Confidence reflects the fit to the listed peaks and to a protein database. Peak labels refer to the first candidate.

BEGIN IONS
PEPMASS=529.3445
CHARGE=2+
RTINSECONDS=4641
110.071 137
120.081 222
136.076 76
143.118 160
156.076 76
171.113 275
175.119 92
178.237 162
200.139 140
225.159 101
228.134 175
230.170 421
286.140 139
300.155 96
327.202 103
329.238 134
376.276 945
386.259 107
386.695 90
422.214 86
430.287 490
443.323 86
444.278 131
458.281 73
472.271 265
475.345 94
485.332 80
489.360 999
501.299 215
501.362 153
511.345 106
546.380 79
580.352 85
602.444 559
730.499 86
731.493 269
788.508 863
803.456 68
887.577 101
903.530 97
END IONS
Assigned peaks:
ion	m/z
y1	376.276
y2	489.360
y3	602.444
y4	731.493
y5	788.508
y6	887.577
b2	171.113
b4	327.202
a2	143.118
int(VGE)	286.140
int(GEI)	300.155
cleaved tag	230.170
Likeliest peptide: GLVGEIIK(tmt) (confident, 99%)
PTMs: a TMT 6/10/11-plex tag on K8 | Formula: C46[13C]4H89N10[15N]O13 | Calculated mass: 1056.6746 Da | Precursor error: -0.1 ppm | Bond coverage: 6 of 7 | Taxon: Felis catus | Residues whose order the peaks leave open: G1-L2

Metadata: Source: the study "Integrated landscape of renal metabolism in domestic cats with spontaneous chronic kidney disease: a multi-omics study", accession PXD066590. Sample source (organism): Felis catus. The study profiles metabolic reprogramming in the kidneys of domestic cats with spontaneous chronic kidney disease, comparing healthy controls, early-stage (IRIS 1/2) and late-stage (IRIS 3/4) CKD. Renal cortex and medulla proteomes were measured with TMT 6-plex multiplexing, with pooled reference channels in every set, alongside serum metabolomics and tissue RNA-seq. Experimental condition: material: kidney medulla. The proteins underwent trypsin digestion. The mass spectrometer used for acquisition was Orbitrap Fusion Lumos.